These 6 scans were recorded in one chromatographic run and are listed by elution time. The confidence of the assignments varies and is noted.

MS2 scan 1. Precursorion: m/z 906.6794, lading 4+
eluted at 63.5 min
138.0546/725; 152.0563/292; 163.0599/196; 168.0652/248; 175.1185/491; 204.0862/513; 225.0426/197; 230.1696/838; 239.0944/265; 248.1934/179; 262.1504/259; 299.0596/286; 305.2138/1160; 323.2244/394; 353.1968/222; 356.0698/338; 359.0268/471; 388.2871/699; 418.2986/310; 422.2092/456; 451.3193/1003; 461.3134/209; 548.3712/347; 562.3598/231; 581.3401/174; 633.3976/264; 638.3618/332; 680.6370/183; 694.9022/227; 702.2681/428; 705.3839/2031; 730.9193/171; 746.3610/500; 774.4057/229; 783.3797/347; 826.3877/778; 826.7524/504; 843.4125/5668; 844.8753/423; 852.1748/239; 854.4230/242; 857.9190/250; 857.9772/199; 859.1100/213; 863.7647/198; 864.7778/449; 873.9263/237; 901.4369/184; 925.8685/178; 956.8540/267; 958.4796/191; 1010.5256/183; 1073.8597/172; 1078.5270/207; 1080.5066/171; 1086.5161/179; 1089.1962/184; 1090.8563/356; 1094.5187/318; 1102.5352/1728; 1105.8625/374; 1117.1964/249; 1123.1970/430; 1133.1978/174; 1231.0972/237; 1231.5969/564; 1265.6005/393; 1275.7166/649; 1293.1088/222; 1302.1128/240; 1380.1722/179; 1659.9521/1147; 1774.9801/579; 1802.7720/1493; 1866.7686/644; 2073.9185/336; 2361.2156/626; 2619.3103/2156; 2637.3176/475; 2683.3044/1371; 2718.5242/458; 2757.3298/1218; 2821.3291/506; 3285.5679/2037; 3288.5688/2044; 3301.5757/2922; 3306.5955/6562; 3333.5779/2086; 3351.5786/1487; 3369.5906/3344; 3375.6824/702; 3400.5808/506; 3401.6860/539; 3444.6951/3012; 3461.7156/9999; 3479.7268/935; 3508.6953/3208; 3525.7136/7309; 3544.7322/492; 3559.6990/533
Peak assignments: y1 (175.1185) | y2 (262.1504) | intact tag (305.2138) | b3²⁺ (353.1968) | y7²⁺ (422.2092) | b1 (461.3134) | a2 (562.3598) | y8²⁺ (638.3618) | y9²⁺ (694.9022) | b3 (705.3839) | y6 (746.3610) | b4-H3PO4 (774.4057) | y7-NH3 (826.3877) | y7 (843.4125) | y8 (1275.7166) | y12 (1659.9521) | y13 (1774.9801) | b13-H3PO4 (1866.7686) | y18 (2361.2156) | b18-H3PO4 (2683.3044) | y22-H3PO4 (2821.3291) | b24-H3PO4 (3351.5786)
Sequence: [TMTpro]-REDS[Phospho]M[Oxidation]EDRGEEDDSLAIK[TMTpro]PPQQMSR
Est. probability: 0.99
Theoretical neutral mass: 3622.6890 Da
Matched intensity: 22%
Species: Mus musculus

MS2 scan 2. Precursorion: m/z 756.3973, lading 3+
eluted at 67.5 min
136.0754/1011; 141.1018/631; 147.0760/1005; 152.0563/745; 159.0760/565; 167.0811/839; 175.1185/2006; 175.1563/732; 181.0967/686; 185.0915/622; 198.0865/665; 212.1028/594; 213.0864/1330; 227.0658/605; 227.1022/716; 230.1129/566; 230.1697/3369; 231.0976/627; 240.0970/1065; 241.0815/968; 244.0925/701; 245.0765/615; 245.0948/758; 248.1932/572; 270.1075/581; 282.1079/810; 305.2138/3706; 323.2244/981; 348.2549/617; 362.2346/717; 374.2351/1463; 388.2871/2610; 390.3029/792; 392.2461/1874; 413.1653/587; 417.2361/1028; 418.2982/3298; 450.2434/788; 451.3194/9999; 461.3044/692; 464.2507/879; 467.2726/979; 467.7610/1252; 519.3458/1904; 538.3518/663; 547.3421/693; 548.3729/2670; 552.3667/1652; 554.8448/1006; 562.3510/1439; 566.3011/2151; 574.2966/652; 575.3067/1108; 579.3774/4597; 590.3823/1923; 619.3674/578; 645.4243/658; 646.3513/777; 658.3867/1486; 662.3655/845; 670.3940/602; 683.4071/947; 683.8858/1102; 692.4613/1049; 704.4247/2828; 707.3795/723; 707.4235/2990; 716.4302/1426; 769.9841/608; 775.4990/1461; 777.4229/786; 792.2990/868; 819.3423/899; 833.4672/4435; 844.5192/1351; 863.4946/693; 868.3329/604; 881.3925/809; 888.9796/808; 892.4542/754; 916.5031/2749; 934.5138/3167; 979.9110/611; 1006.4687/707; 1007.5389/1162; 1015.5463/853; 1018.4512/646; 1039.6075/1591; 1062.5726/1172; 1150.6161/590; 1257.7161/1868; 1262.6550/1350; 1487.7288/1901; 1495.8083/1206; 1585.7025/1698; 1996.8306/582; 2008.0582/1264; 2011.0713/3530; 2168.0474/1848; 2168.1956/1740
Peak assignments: intact tag (305.2138) | a1 (390.3029) | b1 (418.2982) | y1 (451.3194) | b2 (519.3458) | y2-NH3 (562.3510) | y2 (579.3774) | b3 (590.3823) | y3 (692.4613) | b4 (704.4247) | y4-H3PO4 (775.4990) | b5 (833.4672) | b6-H2O (916.5031) | b6 (934.5138) | b7 (1062.5726)
Sequence: [TMTpro]-LTANETQSASST[Phospho]LQK[TMTpro]
Est. probability: 0.55
Competing matches: [TMTpro]-LTANETQSASS[Phospho]TLQK[TMTpro] (confidence 0.20); [TMTpro]-LTANETQSAS[Phospho]STLQK[TMTpro] (confidence 0.15); [TMTpro]-LTANETQS[Phospho]ASSTLQK[TMTpro] (confidence 0.10)
The doubt is over which residue is modified.

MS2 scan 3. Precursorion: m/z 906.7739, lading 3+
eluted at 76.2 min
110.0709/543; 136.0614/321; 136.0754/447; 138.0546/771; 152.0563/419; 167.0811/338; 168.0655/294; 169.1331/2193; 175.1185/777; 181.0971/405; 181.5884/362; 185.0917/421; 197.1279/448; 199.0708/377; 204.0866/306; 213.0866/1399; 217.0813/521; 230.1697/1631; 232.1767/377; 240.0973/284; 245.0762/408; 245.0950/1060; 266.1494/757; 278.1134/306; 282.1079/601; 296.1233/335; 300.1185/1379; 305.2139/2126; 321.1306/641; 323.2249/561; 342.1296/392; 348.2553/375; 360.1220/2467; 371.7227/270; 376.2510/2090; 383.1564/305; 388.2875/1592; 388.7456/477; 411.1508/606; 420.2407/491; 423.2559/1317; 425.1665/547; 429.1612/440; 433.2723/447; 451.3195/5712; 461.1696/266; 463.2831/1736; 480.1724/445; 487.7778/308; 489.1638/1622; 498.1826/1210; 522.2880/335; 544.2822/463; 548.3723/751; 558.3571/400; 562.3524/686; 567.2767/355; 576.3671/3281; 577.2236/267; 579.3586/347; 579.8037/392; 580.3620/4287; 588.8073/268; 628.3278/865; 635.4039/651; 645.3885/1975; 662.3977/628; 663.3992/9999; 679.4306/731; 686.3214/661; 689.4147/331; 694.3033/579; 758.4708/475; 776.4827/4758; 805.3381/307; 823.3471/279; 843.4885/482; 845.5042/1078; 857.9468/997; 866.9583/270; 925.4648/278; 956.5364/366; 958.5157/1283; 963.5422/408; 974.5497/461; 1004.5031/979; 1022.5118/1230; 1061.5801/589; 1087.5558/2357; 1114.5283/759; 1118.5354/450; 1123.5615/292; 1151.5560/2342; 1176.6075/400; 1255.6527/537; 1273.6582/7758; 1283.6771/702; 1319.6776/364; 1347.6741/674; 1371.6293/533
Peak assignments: internal-SP-H2O (167.0811) | internal-PV-CO (169.1331) | internal-SP (185.0917) | internal-PV (197.1279) | internal-SE-H2O (199.0708) | internal-PD (213.0866) | internal-SE (217.0813) | internal-DE (245.0762) | internal-PM[Oxidation] (245.0950) | internal-PDS-H2O (282.1079) | internal-PDS (300.1185) | intact tag (305.2139) | internal-DEP (342.1296) | a1 (348.2553) | internal-PM[Oxidation]D (360.1220) | b1 (376.2510) | y4²⁺ (388.7456) | y5-H3PO4²⁺ (423.2559) | internal-PDSE (429.1612) | y1 (451.3195) | b2 (463.2831) | y6-H3PO4²⁺ (487.7778) | internal-PM[Oxidation]DE (489.1638) | a3 (548.3723) | b3-H2O (558.3571) | y2-H2O (562.3524) | b3 (576.3671) | y2 (580.3620) | y8-H3PO4²⁺ (588.8073) | a4 (635.4039) | b4-H2O (645.3885) | y3-NH3 (662.3977) | b4 (663.3992) | y3 (679.4306) | y9²⁺ (686.3214) | y4-H2O (758.4708) | y4 (776.4827) | b6-CH4SO (843.4885) | y5-H3PO4 (845.5042) | y5-H2O (925.4648) | b7-CH4SO (958.5157) | y6-H3PO4 (974.5497) | b7-H2O (1004.5031) | b7 (1022.5118) | y7-H3PO4 (1061.5801) | b8-CH4SO (1087.5558) | a8 (1123.5615) | b8 (1151.5560) | y8-H3PO4 (1176.6075) | y9-H3PO4 (1273.6582) | b10-CH4SO (1283.6771) | a10 (1319.6776) | b10 (1347.6741) | y9 (1371.6293)
Sequence: [TMTpro]-ASLSPM[Oxidation]DEPVPDSES[Phospho]PVEK[TMTpro]
Est. probability: 0.99
Theoretical neutral mass: 2717.3004 Da
Matched intensity: 77%
Species: Mus musculus

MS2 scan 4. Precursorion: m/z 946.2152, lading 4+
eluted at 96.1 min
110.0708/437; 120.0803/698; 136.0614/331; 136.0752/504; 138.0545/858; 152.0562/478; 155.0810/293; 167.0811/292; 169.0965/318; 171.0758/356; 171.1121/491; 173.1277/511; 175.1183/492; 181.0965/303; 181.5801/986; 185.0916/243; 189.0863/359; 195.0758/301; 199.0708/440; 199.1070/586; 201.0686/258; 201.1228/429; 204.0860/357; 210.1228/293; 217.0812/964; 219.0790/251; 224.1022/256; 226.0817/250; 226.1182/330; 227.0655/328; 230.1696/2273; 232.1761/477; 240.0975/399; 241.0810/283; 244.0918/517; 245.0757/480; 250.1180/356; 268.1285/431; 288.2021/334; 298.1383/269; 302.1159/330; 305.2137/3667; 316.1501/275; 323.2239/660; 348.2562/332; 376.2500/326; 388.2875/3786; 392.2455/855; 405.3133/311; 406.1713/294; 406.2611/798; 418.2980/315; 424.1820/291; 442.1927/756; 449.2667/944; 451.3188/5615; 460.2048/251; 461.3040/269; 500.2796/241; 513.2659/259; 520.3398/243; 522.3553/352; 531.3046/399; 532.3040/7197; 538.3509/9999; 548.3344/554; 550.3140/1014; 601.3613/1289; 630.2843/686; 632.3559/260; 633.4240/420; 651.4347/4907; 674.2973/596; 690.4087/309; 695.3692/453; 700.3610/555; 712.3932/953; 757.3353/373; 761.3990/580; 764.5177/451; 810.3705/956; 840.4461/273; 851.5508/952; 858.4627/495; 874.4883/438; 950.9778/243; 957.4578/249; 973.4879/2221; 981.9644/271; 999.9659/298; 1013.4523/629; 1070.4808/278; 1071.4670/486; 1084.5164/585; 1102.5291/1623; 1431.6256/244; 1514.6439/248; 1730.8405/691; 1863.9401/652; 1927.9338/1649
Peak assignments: internal-TS-H2O (171.0758) | internal-PT-CO (171.1121) | internal-SL-CO (173.1277) | internal-PT-H2O (181.0965) | internal-TS (189.0863) | internal-DT-H2O (199.0708) | internal-PT (199.1070) | internal-MS-H2O (201.0686) | internal-SL (201.1228) | internal-DT (217.0812) | internal-MS (219.0790) | internal-DE-H2O (227.0655) | internal-QD (244.0918) | internal-DE (245.0757) | internal-VDT-H2O (298.1383) | intact tag (305.2137) | internal-VDT (316.1501) | b1 (392.2455) | internal-PTQD (442.1927) | b2 (449.2667) | y1 (451.3188) | internal-PTSSS (460.2048) | y2-H2O (520.3398) | b3-H3PO4 (532.3040) | y2 (538.3509) | internal-DK[TMTpro] (548.3344) | b3 (630.2843) | y3-H2O (633.4240) | y3 (651.4347) | y4 (764.5177) | b5-H2O (810.3705) | y5 (851.5508) | b6-H3PO4 (858.4627) | b7-H3PO4 (973.4879) | b12²⁺ (1013.4523) | b7 (1071.4670) | b8-H3PO4 (1102.5291) | b12-H3PO4 (1927.9338)
Sequence: [TMTpro]-SGT[Phospho]PTQDEM[Oxidation]MDK[TMTpro]PTSSSVDTMSLLSK[TMTpro]
Est. probability: 0.80

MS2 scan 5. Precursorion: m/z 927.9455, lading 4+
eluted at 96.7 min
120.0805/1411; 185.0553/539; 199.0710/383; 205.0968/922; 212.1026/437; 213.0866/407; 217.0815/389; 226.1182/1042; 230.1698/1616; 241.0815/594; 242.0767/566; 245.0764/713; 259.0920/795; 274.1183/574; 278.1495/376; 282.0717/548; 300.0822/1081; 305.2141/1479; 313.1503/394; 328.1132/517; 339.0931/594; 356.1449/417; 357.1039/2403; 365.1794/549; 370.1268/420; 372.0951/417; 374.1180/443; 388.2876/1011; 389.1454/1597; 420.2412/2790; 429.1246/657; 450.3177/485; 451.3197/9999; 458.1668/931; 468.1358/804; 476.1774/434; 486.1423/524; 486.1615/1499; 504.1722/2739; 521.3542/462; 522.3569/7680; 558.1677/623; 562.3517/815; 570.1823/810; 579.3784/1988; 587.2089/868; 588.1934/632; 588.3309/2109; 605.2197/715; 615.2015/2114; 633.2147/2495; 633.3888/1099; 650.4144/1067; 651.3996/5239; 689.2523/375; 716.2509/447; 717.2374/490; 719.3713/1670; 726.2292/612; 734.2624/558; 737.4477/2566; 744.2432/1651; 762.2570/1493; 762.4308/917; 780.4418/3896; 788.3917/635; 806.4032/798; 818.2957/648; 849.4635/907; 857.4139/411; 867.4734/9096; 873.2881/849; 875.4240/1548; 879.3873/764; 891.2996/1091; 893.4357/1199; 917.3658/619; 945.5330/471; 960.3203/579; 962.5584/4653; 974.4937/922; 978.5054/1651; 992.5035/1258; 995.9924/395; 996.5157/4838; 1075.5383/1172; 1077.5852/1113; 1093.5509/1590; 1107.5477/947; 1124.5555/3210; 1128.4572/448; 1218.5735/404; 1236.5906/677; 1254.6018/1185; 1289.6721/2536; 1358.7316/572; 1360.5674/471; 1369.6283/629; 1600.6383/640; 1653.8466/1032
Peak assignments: intact tag (305.2141) | internal-PQS (313.1503) | internal-PEE (356.1449) | b1 (420.2412) | y1 (451.3197) | y2-NH3 (562.3517) | y2 (579.3784) | b3 (588.3309) | y3-NH3 (633.3888) | y3 (650.4144) | internal-PPTS[Phospho]PE (689.2523) | b4 (719.3713) | y4 (737.4477) | b5-H2O (788.3917) | b5 (806.4032) | b6-H2O (875.4240) | b6 (893.4357) | y6-NH3 (945.5330) | y6 (962.5584) | b7-H2O (974.4937) | b7 (992.5035) | b8-H2O (1075.5383) | y7 (1077.5852) | b8 (1093.5509) | b10-H3PO4 (1289.6721) | b10-H2O (1369.6283)
Sequence: [TMTpro]-DPAMSSVTLT[Phospho]PPTS[Phospho]PEEVQTVDPQSAQK[TMTpro]
Est. probability: 0.70
Competing matches: [TMTpro]-DPAMSSVTLT[Phospho]PPT[Phospho]SPEEVQTVDPQSAQK[TMTpro] (confidence 0.10); [TMTpro]-DPAMSSVTLT[Phospho]PPTSPEEVQT[Phospho]VDPQSAQK[TMTpro] (confidence 0.05); [TMTpro]-DPAMSSVTLTPPT[Phospho]S[Phospho]PEEVQTVDPQSAQK[TMTpro] (confidence 0.05)
The doubt is over which residue is modified.
Species: Mus musculus

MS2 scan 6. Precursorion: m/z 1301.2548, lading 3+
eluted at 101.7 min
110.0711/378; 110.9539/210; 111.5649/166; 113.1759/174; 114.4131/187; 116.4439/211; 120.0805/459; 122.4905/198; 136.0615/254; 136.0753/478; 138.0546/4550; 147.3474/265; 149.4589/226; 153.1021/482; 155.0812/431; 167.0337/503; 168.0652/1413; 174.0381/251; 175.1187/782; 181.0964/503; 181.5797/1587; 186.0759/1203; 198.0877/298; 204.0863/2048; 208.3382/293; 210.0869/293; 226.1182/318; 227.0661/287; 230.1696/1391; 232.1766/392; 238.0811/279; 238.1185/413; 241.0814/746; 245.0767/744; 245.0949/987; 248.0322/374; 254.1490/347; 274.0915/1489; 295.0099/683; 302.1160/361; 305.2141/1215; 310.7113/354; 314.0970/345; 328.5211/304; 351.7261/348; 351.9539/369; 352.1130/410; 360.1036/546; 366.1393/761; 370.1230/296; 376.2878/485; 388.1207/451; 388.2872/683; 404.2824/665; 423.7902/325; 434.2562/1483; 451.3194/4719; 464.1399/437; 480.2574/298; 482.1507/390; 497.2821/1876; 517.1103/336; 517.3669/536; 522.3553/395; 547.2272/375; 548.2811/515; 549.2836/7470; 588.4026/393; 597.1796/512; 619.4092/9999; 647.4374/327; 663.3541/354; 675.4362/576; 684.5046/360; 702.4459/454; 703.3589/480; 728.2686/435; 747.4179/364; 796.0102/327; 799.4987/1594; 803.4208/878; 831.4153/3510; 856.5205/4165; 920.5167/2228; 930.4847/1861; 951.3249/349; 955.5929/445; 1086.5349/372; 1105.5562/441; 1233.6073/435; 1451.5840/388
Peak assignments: imm F (120.0805) | internal-VGP (254.1490) | internal-GPM[Oxidation] (302.1160) | intact tag (305.2141) | internal-DED (360.1036) | b1 (434.2562) | y1 (451.3194) | y2 (522.3553) | b2 (549.2836) | y3 (619.4092) | y4-CH4SO (702.4459) | b4 (703.3589) | y5-CH4SO (799.4987) | a5 (803.4208) | b5 (831.4153) | y6-CH4SO (856.5205) | y6 (920.5167) | b6 (930.4847) | y7-CH4SO (955.5929) | b8-H3PO4 (1086.5349) | b9-H3PO4 (1233.6073)
Sequence: [TMTpro]-EDPGQVS[Phospho]SFFNSEEAESGEDEDIVGPM[Oxidation]PAK[TMTpro]
Est. probability: 0.35
Competing matches: [TMTpro]-EDPGQVSS[Phospho]FFNSEEAESGEDEDIVGPM[Oxidation]PAK[TMTpro] (confidence 0.30); [TMTpro]-EDPGQVSSFFNSEEAES[Phospho]GEDEDIVGPM[Oxidation]PAK[TMTpro] (confidence 0.10); [TMTpro]-EDPGQVSSFFNS[Phospho]EEAESGEDEDIVGPM[Oxidation]PAK[TMTpro] (confidence 0.10)
The doubt is over which residue is modified.
Species: Mus musculus

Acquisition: Species: Mus musculus. The protease here was trypsin. The instrument in this experiment was Orbitrap Fusion Lumos.